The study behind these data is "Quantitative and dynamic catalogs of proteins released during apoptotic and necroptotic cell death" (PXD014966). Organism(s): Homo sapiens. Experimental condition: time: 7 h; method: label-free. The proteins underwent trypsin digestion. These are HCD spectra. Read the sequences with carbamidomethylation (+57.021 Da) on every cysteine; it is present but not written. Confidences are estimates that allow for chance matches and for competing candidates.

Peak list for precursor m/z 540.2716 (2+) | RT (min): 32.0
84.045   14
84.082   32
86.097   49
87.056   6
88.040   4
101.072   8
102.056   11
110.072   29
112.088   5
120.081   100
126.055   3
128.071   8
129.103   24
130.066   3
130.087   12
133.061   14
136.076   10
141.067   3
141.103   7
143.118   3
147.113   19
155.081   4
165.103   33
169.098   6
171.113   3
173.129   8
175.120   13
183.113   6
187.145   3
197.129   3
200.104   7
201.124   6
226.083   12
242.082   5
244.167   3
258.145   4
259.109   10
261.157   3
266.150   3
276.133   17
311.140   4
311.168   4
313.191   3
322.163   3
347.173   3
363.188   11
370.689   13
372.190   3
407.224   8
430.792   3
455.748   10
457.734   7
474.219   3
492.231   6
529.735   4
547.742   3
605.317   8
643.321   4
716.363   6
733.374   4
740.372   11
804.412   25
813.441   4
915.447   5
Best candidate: FQAQLESEK - almost certain
Modified residues: none
Molecular formula: C47H74N12O17
Calculated monoisotopic mass: 1078.5295 Da
Error: -0.8 ppm
Matched intensity: 57%
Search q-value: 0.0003
Source protein: TATA element modulatory factor (TMF1, P82094)
Location: 845-853
Species: Homo sapiens
Observed mass: 1078.529 Da
Order not shown by the fragments: F1-Q2, S7-E8
Annotated peaks:
147.113	y1 +K
363.188	y3 +SE
492.231	y4 +E
605.317	y5 +L
733.374	y6 +Q
804.412	y7 +A
276.133	b2 +FQ
347.173	b3 +A
129.103	y1-H2O
130.087	y1-NH3
258.145	y2-H2O
474.219	y4-H2O
915.447	y8-NH3
457.734	y8-H2O 2+
259.109	b2-NH3
200.104	internal-QA
84.045	immonium E-H2O
84.082	immonium K-NH3
86.097	immonium L/I
101.072	immonium Q
102.056	immonium E
120.081	immonium F